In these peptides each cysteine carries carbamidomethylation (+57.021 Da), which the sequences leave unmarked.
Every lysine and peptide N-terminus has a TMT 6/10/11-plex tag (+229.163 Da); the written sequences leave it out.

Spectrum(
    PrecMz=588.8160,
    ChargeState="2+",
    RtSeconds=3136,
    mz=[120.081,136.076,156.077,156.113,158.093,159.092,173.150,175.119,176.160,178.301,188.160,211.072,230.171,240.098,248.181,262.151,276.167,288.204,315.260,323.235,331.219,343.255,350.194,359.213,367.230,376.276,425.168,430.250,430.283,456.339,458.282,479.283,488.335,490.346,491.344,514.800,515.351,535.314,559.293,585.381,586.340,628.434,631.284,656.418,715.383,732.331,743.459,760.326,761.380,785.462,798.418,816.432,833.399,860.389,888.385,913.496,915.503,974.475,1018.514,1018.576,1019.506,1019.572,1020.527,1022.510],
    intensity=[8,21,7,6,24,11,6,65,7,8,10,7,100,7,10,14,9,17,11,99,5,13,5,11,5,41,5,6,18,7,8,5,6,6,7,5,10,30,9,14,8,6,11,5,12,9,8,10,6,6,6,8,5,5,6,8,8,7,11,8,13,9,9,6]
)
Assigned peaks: 158.093 (y1-NH3+); 159.092 (imm W); 175.119 (y1+); 230.171 (intact tag); 430.283 (a2+); 458.282 (b2+); 586.340 (b3+); 715.383 (b4+); 798.418 (b5-H2O+); 816.432 (b5+)
Top candidate: VEQETWR
Match probability: 98%
PTMs: only the fixed ones | Calculated monoisotopic mass: 1175.6138 Da | Bonds covered: 5 of 6 | Source protein: Dedicator of cytokinesis protein 3 (Dock3, Q8CIQ7) | Organism: Mus musculus | Stretches of unproven order: V1-E2
Probably co-isolated: IIEAEESR, charge 2, m/z 588.33; its peaks: 262.151 (y2+); 456.339 (b2+); 585.381 (b3+); 656.418 (b4+); 785.462 (b5+); 833.399 (y7+)

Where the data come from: Sample species: Mus musculus. Conditions of this sample: material: spinal cord, Triton X-100 insoluble fraction; extract: 0.5% Triton X-100 insoluble fraction. The digesting enzyme was trypsin. Data were collected on Orbitrap Fusion Lumos.